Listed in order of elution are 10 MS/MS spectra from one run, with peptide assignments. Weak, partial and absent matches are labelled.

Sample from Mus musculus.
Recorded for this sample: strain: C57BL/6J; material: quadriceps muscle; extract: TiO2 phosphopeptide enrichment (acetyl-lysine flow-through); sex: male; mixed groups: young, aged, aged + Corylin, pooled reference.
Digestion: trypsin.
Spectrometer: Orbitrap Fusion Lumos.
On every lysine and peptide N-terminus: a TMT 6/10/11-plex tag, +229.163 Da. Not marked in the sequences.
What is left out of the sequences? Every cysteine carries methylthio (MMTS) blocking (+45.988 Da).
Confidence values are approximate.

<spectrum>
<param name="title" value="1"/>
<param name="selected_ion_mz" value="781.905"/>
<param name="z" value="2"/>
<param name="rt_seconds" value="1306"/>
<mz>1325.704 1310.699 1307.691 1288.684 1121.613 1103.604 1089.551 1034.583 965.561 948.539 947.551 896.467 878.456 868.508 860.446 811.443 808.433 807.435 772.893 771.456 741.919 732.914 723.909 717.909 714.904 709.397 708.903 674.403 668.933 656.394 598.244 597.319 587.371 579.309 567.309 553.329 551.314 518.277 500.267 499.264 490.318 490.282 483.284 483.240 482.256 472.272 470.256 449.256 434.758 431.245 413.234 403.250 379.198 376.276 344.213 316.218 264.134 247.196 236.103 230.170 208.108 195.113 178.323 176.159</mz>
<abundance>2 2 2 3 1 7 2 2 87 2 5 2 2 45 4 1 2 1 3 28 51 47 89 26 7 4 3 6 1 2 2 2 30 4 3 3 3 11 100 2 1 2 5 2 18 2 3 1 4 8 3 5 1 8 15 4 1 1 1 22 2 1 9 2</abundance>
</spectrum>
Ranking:
* NSS[Phospho]PPPSPNK [0.99]
Protein match: Plasma membrane calcium-transporting ATPase 1 (Atp2b1, G5E829)
Fragment matches:
195.113 PP internal
230.170 tag ion
316.218 a1
344.213 b1
376.276 y1
379.198 PPPS internal
403.250 a2
413.234 b2-H2O
431.245 b2
434.758 y6²⁺
483.284 y7²⁺
490.318 y2
500.267 b3-H3PO4
587.371 y3
597.319 b4-H3PO4
598.244 b3
656.394 y4-H2O
674.403 y4
732.914 prec-H3PO4²⁺
771.456 y5
772.893 prec-H2O²⁺
868.508 y6
878.456 b7-H3PO4
947.551 y7-H2O
948.539 y7-NH3
965.561 y7
1034.583 y8-H3PO4
1089.551 b9-H3PO4
1121.613 y9-H3PO4

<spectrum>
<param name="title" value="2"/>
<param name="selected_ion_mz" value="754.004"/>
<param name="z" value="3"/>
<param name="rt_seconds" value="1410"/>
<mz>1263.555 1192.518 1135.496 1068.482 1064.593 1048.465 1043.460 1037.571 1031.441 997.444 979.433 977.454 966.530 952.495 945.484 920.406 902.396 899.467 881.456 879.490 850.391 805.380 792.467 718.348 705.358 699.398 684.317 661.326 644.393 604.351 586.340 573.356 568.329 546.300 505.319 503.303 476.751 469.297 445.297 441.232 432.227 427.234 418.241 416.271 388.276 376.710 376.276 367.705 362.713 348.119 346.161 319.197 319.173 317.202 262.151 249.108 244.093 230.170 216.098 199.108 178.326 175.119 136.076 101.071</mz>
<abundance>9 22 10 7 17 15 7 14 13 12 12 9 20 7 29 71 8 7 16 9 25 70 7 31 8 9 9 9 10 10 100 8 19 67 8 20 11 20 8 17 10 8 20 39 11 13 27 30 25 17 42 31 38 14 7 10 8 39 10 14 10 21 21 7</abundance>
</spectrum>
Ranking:
* SVST[Phospho]PSEAGSQDSGDGAVGSR [0.95]
Protein match: Cytoplasmic dynein 1 intermediate chain 2 (Dync1i2, O88487)
Fragment matches:
101.071 imm(Q)
175.119 y1
216.098 SQ internal
230.170 tag ion
244.093 QD internal
262.151 y2
317.202 b1
319.173 y3
388.276 a2
416.271 b2
418.241 y4
503.303 b3
546.300 y6
586.340 b4-H3PO4
661.326 y7
684.317 b4
718.348 y8
805.380 y9
850.391 b6-H2O
899.467 b7-H3PO4
902.396 y10-H2O
920.406 y10
979.433 b7-H2O
997.444 b7
1031.441 y11-NH3
1048.465 y11
1068.482 b8
1135.496 y12
1192.518 y13
1263.555 y14

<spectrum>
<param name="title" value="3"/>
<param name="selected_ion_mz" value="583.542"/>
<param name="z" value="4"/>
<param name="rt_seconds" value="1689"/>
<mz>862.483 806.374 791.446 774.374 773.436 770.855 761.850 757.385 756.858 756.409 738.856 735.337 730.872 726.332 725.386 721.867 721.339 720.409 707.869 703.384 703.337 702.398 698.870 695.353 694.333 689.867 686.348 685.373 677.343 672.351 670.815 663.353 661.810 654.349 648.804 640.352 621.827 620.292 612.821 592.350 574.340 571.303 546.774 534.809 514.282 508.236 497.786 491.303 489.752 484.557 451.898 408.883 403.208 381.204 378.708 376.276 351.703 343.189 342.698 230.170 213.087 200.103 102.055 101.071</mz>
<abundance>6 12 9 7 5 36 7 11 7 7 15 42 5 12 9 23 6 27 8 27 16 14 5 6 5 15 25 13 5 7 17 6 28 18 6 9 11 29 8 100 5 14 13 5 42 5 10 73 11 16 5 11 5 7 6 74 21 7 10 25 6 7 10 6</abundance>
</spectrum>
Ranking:
* SQS[Phospho]PLRGGM[Oxidation]TEAAQTDK [0.70]
* S[Phospho]QSPLRGGM[Oxidation]TEAAQTDK [0.30]
The fragments leave the site open.
Protein match: BAG family molecular chaperone regulator 3 (Bag3, Q9JLV1)
Fragment matches, assuming the first:
101.071 imm(Q)
102.055 imm(E)
200.103 AQ internal
230.170 tag ion
351.703 y4-H2O²⁺
376.276 y1
489.752 b6²⁺
491.303 y2
497.786 b8-H3PO4²⁺
514.282 b3-H3PO4
546.774 b8²⁺
571.303 b9-H3PO4²⁺
574.340 y3-H2O
592.350 y3
620.292 b9²⁺
621.827 b10-H3PO4²⁺
661.810 b10-H2O²⁺
670.815 b10²⁺
686.348 b11-H3PO4²⁺
702.398 y4-H2O
703.384 y4-NH3
720.409 y4
721.867 b12-H3PO4²⁺
726.332 b11-H2O²⁺
735.337 b11²⁺
757.385 b13-H3PO4²⁺
761.850 b12-H2O²⁺
770.855 b12²⁺
773.436 y5-H2O
791.446 y5
806.374 b13²⁺
862.483 y6

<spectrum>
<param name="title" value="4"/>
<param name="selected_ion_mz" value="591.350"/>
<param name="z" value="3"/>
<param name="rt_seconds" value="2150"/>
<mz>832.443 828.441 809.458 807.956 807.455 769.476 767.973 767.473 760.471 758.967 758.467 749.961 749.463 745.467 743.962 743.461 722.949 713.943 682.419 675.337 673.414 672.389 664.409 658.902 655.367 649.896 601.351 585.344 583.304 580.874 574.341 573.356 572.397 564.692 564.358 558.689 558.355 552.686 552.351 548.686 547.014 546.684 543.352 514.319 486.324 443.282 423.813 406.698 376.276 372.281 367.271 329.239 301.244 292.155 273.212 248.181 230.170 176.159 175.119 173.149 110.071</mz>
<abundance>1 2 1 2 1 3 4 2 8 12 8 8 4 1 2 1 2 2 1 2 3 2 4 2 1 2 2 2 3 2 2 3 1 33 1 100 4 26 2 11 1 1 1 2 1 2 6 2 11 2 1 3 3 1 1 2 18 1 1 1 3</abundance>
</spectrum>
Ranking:
* VNASASS[Phospho]LKK [0.60]
* VNASAS[Phospho]SLKK [0.40]
The fragments leave the site open.
Protein match: Fascin (Fscn1, Q61553)
Fragment matches, assuming the first:
230.170 tag ion
301.244 a1
329.239 b1
367.271 y2²⁺
376.276 y1
423.813 y3²⁺
443.282 b2
486.324 a3
514.319 b3
558.689 prec-H3PO4³⁺
573.356 a4
580.874 y7-H3PO4²⁺
585.344 prec-H2O³⁺
601.351 b4
649.896 b9-H3PO4²⁺
655.367 b5-NH3
672.389 b5
673.414 y9-H3PO4²⁺
828.441 b7-H3PO4

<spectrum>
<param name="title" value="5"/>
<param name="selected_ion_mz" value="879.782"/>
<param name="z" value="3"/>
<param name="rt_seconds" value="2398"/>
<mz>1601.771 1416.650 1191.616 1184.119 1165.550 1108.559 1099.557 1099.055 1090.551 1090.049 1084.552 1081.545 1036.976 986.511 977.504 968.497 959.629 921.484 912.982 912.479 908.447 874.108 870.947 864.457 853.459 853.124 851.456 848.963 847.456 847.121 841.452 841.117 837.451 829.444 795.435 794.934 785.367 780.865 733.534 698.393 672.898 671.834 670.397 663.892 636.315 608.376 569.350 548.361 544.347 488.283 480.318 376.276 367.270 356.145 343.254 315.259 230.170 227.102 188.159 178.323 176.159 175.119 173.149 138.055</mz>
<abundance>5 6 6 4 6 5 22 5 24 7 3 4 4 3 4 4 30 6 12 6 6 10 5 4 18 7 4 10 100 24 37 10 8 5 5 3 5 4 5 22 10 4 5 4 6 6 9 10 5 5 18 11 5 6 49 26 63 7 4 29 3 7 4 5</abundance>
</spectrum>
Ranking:
* LPEEPSS[Phospho]EDEQQPEKK [0.80]
* LPEEPS[Phospho]SEDEQQPEKK [0.20]
The fragments leave the site open.
Protein match: Intersectin-1 (Itsn1, Q9Z0R4)
Fragment matches, assuming the first:
230.170 tag ion
315.259 a1
343.254 b1
356.145 PEE internal
367.270 y2²⁺
376.276 y1
480.318 y4²⁺
544.347 y5²⁺
569.350 b3
608.376 y6²⁺
663.892 y7-H2O²⁺
670.397 a4
672.898 y7²⁺
698.393 b4
733.534 y2
794.934 y9²⁺
795.435 y9²⁺ iso1
829.444 y10-H3PO4²⁺
847.121 prec-H3PO4³⁺
874.108 prec-NH3³⁺
921.484 y12-H3PO4²⁺
959.629 y4
1099.055 y15-H3PO4²⁺
Likely also present: IGGHGAEYGAEALER (2+, m/z 879.95): y1 175.119, y4 488.283, b7 851.456, y8 908.447, y11 1165.550, y14 1416.650

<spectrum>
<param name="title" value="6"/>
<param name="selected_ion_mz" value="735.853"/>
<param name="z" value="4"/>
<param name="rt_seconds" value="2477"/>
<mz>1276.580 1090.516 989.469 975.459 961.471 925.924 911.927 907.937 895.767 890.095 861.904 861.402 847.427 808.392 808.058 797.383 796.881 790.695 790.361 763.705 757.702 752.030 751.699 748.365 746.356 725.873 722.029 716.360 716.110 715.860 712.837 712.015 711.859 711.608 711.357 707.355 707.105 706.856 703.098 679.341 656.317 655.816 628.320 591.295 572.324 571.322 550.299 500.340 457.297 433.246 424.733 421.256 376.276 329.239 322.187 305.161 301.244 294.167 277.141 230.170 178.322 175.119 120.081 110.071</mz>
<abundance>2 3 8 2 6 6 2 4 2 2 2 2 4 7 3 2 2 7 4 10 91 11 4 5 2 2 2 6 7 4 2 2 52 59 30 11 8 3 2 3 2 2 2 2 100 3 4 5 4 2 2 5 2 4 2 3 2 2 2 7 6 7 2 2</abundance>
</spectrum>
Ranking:
* VQDHRYPGREVGEENVS[Phospho]EEVFR [0.99]
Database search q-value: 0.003 | Protein match: Histidine-rich calcium-binding protein (Hrc, Q9WVE4)
Fragment matches:
110.071 imm(H)
120.081 imm(F)
175.119 y1
230.170 tag ion
301.244 a1
305.161 y2-NH3
322.187 y2
329.239 b1
421.256 y3
424.733 b5-NH3²⁺
433.246 b5²⁺
457.297 b2
550.299 y4
572.324 b3
679.341 y5
711.357 prec-H3PO4⁴⁺
711.608 prec-H3PO4⁴⁺ iso1
711.859 prec-H3PO4⁴⁺ iso2
725.873 b10-NH3²⁺
748.365 y6-H3PO4
790.361 y19³⁺
790.695 y19³⁺ iso1
847.427 y7-H3PO4
907.937 y16-H3PO4²⁺
961.471 y8-H3PO4
989.469 y17-H3PO4²⁺
1090.516 y9-H3PO4
1276.580 y11-H3PO4

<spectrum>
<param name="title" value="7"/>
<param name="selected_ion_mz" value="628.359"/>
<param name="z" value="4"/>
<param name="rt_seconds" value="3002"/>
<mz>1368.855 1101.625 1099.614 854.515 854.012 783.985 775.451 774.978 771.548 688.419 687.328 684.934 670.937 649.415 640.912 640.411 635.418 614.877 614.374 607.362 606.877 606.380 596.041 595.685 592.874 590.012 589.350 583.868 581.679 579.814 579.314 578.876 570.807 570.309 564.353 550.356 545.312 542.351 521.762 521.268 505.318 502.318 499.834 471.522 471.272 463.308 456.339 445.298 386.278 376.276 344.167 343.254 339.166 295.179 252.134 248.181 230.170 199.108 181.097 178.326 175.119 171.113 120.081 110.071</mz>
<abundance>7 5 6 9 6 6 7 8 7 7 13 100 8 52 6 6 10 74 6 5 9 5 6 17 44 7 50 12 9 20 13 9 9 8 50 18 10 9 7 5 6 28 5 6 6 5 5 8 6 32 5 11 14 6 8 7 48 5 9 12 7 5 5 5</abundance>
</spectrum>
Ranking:
* AKIPGTGTLAPTASVSGS[Phospho]K [0.95]
* AKIPGTGTLAPTASVS[Phospho]GSK [0.05]
The fragments leave the site open.
Protein match: Reticulon-2 (Rtn2, O70622)
Fragment matches, assuming the first:
171.113 PT-CO internal
181.097 PT-H2O internal
199.108 PT internal
230.170 tag ion
295.179 y4-H3PO4²⁺
344.167 y4²⁺
376.276 y1
386.278 b3²⁺
445.298 y2-H3PO4
502.318 y3-H3PO4
542.351 b7²⁺
583.868 b8-H2O²⁺
589.350 y4-H3PO4
592.874 b8²⁺
640.411 b9-H2O²⁺
640.912 b9-H2O²⁺ iso1
649.415 b9²⁺
684.934 b10²⁺
687.328 y4
688.419 y5-H3PO4
771.548 b3
774.978 b12-H2O²⁺
775.451 y6-H3PO4
783.985 b12²⁺
854.012 b14-H2O²⁺
854.515 b14-H2O²⁺ iso1
1368.855 b10

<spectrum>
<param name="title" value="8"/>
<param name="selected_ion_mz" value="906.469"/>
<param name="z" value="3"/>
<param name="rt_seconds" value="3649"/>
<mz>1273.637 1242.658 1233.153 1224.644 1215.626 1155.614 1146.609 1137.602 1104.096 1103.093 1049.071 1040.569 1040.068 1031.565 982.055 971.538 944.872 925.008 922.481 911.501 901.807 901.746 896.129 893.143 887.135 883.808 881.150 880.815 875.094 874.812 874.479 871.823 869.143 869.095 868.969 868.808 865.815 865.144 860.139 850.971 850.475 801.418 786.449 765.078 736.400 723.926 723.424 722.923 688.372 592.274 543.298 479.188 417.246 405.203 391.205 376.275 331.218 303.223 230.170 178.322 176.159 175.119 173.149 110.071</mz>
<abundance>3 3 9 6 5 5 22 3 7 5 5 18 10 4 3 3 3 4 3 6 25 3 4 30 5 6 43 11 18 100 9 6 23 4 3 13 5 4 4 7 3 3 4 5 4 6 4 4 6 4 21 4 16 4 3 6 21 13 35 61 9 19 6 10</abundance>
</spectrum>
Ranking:
* TPDHEIQGS[Phospho]KEALIQDLER [0.90]
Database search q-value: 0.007 | Protein match: Myotilin (Myot, Q9JIF9)
Fragment matches:
110.071 imm(H)
175.119 y1
230.170 tag ion
303.223 a1
331.218 b1
405.203 b5²⁺
417.246 y3
543.298 b3
922.481 b6

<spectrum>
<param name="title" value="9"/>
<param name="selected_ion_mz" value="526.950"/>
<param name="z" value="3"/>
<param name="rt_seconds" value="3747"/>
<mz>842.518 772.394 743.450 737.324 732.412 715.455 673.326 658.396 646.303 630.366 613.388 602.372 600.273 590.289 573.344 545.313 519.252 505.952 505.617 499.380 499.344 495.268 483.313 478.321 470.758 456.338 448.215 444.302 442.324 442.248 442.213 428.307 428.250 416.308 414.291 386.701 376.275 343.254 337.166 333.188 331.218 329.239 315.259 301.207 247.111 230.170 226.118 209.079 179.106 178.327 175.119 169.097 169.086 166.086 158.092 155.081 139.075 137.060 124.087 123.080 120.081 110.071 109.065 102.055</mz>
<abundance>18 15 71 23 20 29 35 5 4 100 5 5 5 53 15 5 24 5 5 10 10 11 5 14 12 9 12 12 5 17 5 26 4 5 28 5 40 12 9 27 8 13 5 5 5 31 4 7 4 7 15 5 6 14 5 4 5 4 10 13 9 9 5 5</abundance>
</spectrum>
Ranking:
* TIEGIVM[Oxidation]AADSAR [0.99]
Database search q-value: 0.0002 | Protein match: Sarcalumenin (Srl, Q7TQ48)
Fragment matches:
102.055 imm(E)
158.092 y1-NH3
175.119 y1
230.170 tag ion
247.111 VM[Oxidation] internal
331.218 b1
333.188 y3
416.308 a2
444.302 b2
448.215 y4
505.617 prec-CH4SO³⁺
505.952 prec-CH4SO³⁺ iso1
519.252 y5
573.344 b3
590.289 y6
602.372 a4
630.366 b4
673.326 y7-CH4SO
715.455 a5
737.324 y7
743.450 b5
772.394 y8-CH4SO
842.518 b6

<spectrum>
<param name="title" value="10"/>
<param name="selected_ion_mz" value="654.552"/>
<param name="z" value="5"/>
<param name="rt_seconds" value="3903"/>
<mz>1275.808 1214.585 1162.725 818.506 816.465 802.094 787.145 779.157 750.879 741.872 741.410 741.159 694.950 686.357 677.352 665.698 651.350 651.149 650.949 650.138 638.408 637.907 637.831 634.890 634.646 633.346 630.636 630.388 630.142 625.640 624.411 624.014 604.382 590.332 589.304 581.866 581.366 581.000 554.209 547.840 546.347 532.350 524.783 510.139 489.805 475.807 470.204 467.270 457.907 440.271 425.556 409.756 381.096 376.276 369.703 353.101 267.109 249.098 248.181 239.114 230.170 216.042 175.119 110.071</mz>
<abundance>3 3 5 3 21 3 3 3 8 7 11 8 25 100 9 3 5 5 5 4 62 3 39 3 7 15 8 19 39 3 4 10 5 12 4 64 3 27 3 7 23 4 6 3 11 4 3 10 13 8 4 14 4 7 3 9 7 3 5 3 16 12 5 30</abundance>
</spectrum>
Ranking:
* KYEVLALLY[Phospho]HEPPEDDKASQR [0.99]
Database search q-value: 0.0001 | Protein match: Calsequestrin-1 (Casq1, O09165)
Fragment matches:
110.071 imm(H)
175.119 y1
216.042 imm(Y(ph))
230.170 tag ion
239.114 HE-CO internal
249.098 HE-H2O internal
267.109 HE internal
353.101 Y[Phospho]H-CO internal
381.096 Y[Phospho]H internal
409.756 y5²⁺
425.556 y9³⁺
440.271 b3²⁺
457.907 y10³⁺
467.270 y6²⁺
470.204 LLY[Phospho] internal
489.805 b4²⁺
510.139 Y[Phospho]HE internal
524.783 y7²⁺
546.347 b5²⁺
554.209 PPEDD internal
581.866 b6²⁺
589.304 y8²⁺
590.332 b10³⁺
633.346 b11³⁺
637.831 y9²⁺
638.408 b7²⁺
650.949 prec-H2O⁵⁺
651.149 prec-NH3⁵⁺
651.350 prec-NH3⁵⁺ iso1
665.698 b12³⁺
677.352 y10-H2O²⁺
686.357 y10²⁺
694.950 b8²⁺
741.872 y11-H2O²⁺
750.879 y11²⁺
816.465 b9²⁺
818.506 y5
1162.725 b6
1275.808 b7